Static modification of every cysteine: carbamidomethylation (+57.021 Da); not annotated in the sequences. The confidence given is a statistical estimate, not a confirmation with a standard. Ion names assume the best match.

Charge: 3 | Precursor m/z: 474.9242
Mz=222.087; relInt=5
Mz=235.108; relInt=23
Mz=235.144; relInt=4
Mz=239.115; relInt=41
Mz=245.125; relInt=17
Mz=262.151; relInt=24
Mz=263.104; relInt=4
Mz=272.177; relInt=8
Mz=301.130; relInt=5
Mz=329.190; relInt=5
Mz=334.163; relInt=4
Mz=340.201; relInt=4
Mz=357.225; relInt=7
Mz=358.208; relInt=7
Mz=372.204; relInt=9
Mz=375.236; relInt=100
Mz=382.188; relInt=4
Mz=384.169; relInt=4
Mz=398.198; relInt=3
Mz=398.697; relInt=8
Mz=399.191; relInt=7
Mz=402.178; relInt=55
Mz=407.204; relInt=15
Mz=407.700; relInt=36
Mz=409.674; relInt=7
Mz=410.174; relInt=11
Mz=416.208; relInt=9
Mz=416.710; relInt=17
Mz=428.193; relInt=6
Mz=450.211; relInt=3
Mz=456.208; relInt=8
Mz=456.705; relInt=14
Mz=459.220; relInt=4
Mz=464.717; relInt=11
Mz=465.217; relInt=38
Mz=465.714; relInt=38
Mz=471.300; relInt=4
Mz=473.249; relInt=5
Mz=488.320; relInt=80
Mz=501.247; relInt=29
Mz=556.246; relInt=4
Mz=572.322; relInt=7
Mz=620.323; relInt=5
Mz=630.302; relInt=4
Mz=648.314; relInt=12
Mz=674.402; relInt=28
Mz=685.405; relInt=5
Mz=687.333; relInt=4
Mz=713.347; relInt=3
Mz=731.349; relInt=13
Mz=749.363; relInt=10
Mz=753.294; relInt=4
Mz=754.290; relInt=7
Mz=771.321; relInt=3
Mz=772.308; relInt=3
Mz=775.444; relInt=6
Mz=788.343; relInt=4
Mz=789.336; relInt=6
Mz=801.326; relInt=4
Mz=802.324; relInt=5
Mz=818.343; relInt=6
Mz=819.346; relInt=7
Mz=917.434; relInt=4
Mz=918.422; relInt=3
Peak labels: 262.151 is y2 | 375.236 is y3 | 488.320 is y4 | 674.402 is y5 | 775.444 is y6 | 239.115 is b2 | 402.178 is b3 | 501.247 is b4 | 648.314 is b5 | 749.363 is b6 | 245.125 is y2-NH3 | 357.225 is y3-H2O | 358.208 is y3-NH3 | 329.190 is y5-NH3++ | 384.169 is b3-H2O | 630.302 is b5-H2O | 731.349 is b6-H2O | 917.434 is b7-H2O | 459.220 is b7-H2O++ | 473.249 is a4 | 620.323 is a5 | 301.130 is int HY
Possible identities:
1. THYVFTWILSR - high
Mods: none
Precursor mass error: +3.7 ppm
Bonds covered: 8 of 10
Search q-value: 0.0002
Stretches of unproven order: T1-H2, S10-R11

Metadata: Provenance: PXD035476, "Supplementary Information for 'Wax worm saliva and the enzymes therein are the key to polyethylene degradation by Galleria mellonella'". The biological source of the sample is Galleria mellonella. Conditions of this sample: material: saliva; time: larva; medium: beeswax. Protein cleavage by trypsin. Instrument | Q Exactive HF.